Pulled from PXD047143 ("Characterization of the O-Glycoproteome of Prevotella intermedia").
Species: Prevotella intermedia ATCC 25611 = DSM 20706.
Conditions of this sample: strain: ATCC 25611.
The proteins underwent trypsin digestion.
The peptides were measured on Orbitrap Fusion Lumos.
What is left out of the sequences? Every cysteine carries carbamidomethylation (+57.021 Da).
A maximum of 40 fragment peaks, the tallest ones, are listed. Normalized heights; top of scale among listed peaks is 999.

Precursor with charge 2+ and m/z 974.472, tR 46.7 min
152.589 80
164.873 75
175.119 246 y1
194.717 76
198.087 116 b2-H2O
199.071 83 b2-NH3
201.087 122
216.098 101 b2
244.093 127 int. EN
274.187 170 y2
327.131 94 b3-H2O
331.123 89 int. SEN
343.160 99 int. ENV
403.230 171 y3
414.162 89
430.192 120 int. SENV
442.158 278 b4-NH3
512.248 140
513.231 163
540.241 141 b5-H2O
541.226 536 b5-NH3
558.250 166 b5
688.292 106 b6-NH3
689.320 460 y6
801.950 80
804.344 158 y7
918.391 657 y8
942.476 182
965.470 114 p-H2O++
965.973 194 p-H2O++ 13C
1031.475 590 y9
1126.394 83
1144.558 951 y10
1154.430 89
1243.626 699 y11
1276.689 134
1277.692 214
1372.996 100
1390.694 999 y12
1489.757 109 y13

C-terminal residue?
Arginine, written R.

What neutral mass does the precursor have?
A neutral mass of 1946.929 Da follows from (m/z − 1.00728) × 2.

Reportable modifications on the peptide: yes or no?
Modifications to report: none.

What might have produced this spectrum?
QSENVFVLINDNGDEVR (99%)